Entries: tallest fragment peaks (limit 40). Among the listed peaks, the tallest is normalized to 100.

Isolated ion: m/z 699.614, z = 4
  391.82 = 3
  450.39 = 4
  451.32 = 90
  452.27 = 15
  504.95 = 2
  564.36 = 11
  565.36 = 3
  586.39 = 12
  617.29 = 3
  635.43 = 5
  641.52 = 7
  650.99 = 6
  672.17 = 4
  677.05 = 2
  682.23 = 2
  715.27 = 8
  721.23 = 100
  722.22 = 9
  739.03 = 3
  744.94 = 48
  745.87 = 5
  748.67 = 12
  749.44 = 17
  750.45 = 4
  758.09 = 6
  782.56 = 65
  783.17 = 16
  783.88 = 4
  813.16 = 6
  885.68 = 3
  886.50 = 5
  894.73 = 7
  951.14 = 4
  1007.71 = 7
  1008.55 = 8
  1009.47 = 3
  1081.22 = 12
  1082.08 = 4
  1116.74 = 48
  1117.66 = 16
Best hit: [TMTpro]-SDLEMQYETLQEELM[Oxidation]ALK[TMTpro]
ID confidence: 99%
Next best: none found
PTMs: a TMTpro tag on the N-terminus, oxidation on M15 and a TMTpro tag on K18
Monoisotopic mass: 2794.4266 Da
Explained intensity: 56%
Cleavages seen: 10 of 17
Source protein: Keratin, type I cytoskeletal 9 (KRT9, P35527)
Location: 272-289
Observed mass: 2794.427 Da
Residues whose order the peaks leave open: S1-E4, M5-Q6, T9-L10, Q11-E13
Annotated peaks:
* 391.82 = y4++
* 451.32 = y1
* 452.27 = y1 M+1
* 564.36 = y2
* 565.36 = y2 M+1
* 586.39 = b7++
* 635.43 = y3
* 641.52 = y8++
* 748.67 = y10++
* 749.44 = b4
* 750.45 = b4 M+1
* 758.09 = b10++
* 782.56 = y4
* 894.73 = y12++
* 951.14 = b13++
* 1008.55 = b6
* 1009.47 = b6 M+1
* 1081.22 = b15++
* 1116.74 = b16++

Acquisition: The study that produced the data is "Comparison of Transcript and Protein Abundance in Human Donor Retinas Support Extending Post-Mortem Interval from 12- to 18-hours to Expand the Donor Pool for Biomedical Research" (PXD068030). organism=Homo sapiens. Recorded for this sample: material: retina (macular punch inferior to fovea); mixed in multiplex: post-mortem interval 12 h and 18 h, 7 donors; fraction: high pH fraction 25% acetonitrile. Protein cleavage by trypsin. MS/MS on Orbitrap Eclipse, fragmentation by CID. Fragment m/z values are accurate only to about 0.5.